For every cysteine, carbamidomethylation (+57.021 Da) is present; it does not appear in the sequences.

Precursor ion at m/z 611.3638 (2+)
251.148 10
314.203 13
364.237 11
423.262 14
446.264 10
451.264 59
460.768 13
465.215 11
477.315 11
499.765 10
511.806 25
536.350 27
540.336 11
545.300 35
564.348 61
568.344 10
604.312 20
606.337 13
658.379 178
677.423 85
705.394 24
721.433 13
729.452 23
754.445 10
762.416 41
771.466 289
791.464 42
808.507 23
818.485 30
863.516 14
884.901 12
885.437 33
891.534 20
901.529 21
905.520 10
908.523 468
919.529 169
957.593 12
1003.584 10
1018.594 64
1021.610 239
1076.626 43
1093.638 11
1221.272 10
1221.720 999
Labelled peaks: 545.30 = y5+, 658.38 = y6+ +I, 771.47 = y7+ +L, 908.52 = y8+ +H, 1021.61 = y9+ +I, 314.20 = b3+ +TVI, 451.26 = b4+ +H, 564.35 = b5+ +L, 677.42 = b6+ +I, 791.46 = b7+ +N, 919.53 = b8+ +Q, 1018.59 = b9+ +V, 754.45 = y7-NH3+, 901.53 = b8-H2O+, 536.35 = a5+, 891.53 = a8+, 1221.72 = parent+, 251.15 = internal IH, 477.32 = internal IHLI
Proposed peptides:
* TVIHLINQVGK - 99%
Modifications: none
Molecular formula: C55H96N16O15
Taxon: Periconia digitata

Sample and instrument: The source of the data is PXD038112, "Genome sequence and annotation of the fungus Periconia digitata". Organism of origin: Periconia digitata. Sample details: strain: Y3 (CNCM I-4278); material: mycelium. The digestion used trypsin. MS/MS acquired on timsTOF Pro.